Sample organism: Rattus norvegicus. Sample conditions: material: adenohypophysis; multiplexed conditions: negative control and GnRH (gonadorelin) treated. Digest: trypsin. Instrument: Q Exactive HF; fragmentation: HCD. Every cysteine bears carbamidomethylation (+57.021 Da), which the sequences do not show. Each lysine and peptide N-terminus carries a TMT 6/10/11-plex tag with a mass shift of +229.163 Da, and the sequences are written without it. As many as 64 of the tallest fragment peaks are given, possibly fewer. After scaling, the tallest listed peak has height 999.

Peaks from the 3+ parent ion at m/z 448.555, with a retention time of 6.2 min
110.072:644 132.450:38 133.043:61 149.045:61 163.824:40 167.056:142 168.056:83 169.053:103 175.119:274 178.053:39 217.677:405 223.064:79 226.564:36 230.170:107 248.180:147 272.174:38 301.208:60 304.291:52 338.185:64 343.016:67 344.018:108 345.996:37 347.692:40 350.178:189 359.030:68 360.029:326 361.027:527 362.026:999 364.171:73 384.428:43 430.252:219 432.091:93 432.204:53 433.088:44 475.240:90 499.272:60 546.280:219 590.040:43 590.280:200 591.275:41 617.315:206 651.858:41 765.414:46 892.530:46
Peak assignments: 175.119: y1+ | 338.185: y2+ | 475.240: y3+ | 546.280: y4+ | 617.315: y5+ | 301.208: b1+ | 430.252: b2+ | 590.280: b3+ | 364.171: b4++ | 110.072: imm(H) | 133.043: imm(C(cam)) | 230.170: intact tag
Peptide: AECHAAHYR
Confidence: 0.99
Elemental formula: C54[13C]4H87N18[15N]O16S
Theoretical neutral mass: 1342.6403 Da
From protein: Voltage-dependent T-type calcium channel subunit alpha-1H (Cacna1h, Q9EQ60)
Organism: Rattus norvegicus
Precursor neutral mass: 1342.643 Da
Order taken from the database: none